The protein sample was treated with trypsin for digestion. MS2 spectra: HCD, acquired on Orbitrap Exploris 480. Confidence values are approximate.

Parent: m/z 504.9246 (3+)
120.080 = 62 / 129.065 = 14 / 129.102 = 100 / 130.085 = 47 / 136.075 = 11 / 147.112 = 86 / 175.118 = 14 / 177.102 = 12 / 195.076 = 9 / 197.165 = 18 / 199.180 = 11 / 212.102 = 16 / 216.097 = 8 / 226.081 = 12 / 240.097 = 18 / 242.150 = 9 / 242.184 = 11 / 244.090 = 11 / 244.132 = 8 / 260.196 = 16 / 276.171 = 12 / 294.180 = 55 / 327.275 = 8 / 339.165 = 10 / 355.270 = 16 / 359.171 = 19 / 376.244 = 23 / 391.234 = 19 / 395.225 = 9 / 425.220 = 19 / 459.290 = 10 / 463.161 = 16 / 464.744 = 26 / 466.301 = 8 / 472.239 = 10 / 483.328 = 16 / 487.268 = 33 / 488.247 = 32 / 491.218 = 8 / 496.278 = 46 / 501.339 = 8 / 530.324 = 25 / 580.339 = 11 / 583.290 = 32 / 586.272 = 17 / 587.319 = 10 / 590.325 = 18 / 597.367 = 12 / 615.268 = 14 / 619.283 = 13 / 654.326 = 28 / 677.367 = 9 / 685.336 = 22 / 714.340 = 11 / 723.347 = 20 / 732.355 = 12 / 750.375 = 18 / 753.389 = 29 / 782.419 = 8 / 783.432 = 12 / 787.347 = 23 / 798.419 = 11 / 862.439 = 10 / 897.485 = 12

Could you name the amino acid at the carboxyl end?
K, lysine.

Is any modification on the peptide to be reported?
Yes. Modification(s): oxidation on M8.

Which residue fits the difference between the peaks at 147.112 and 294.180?
Gap of 147.068 observed, consistent with residue mass 147.068 for phenylalanine (F).

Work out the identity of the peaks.
* 129.102 = y1-H2O
* 147.112 = y1
* 120.080 = immonium F
* 294.180 = y2
* 130.085 = y1-NH3
* 583.290 = y5
* 787.347 = y7
* 723.347 = y7-CH4SO
* 425.220 = y3
* 483.328 = b4
* 355.270 = b3
* 783.432 = b7
* 276.171 = y2-H2O
* 597.367 = b5
* 242.184 = b2
* 580.339 = b5-NH3
* 466.301 = b4-NH3
* 327.275 = a3

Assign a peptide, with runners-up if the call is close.
KIIQNEGM[Oxidation]SAMFK, 99%

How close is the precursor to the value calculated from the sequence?
The error is +2.9 ppm, given a calculated m/z of 504.9232.

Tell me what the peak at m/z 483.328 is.
Peak m/z 483.328 -> b4: the first 4 residues (KIIQ), charge 1+.

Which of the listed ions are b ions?
b2, b3, b4, b5 and b7.